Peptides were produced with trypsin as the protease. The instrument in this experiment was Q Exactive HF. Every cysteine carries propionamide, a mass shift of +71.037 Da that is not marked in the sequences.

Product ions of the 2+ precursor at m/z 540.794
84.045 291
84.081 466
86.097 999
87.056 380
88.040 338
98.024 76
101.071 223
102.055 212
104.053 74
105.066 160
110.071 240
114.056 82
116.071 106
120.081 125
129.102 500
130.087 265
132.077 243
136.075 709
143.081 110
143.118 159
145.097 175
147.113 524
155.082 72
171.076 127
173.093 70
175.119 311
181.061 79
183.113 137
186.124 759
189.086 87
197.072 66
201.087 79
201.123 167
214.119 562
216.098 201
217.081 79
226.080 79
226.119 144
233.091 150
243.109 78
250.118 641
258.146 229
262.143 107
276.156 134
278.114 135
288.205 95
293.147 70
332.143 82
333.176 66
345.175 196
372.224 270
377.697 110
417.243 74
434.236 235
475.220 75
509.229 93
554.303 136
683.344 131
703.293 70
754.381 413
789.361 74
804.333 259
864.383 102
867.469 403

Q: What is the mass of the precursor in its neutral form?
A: The calculation (m/z − 1.00728) × 2 returns 1079.573 Da.

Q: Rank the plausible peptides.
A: NVIAEHEIR (prob. 0.99)

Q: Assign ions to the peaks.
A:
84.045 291 imm. E-H2O
84.081 466 unknown
86.097 999 imm. L/I
87.056 380 a1
88.040 338 unknown
98.024 76 unknown
101.071 223 unknown
102.055 212 imm. E
104.053 74 unknown
105.066 160 unknown
110.071 240 imm. H
114.056 82 unknown
116.071 106 unknown
120.081 125 unknown
129.102 500 unknown
130.087 265 unknown
132.077 243 unknown
136.075 709 unknown
143.081 110 unknown
143.118 159 unknown
145.097 175 unknown
147.113 524 unknown
155.082 72 unknown
171.076 127 unknown
173.093 70 unknown
175.119 311 y1
181.061 79 unknown
183.113 137 unknown
186.124 759 a2
189.086 87 unknown
197.072 66 unknown
201.087 79 unknown
201.123 167 unknown
214.119 562 b2
216.098 201 unknown
217.081 79 unknown
226.080 79 unknown
226.119 144 unknown
233.091 150 unknown
243.109 78 unknown
250.118 641 unknown
258.146 229 unknown
262.143 107 unknown
276.156 134 unknown
278.114 135 unknown
288.205 95 y2
293.147 70 unknown
332.143 82 unknown
333.176 66 y5-H2O^2
345.175 196 unknown
372.224 270 unknown
377.697 110 y6^2
417.243 74 y3
434.236 235 y7^2
475.220 75 unknown
509.229 93 unknown
554.303 136 y4
683.344 131 y5
703.293 70 unknown
754.381 413 y6
789.361 74 unknown
804.333 259 unknown
864.383 102 unknown
867.469 403 y7

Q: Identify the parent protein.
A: Ankyrin repeat and SAM domain-containing protein 1A (ANKS1A, A0A3Q1MSQ6), residues 1024 to 1032.

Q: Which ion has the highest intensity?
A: m/z 86.097: imm. L/I, the immonium ion of leucine or isoleucine.

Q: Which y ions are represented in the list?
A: y1, y2, y3, y4, y5, y6 and y7.

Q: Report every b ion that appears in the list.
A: b2.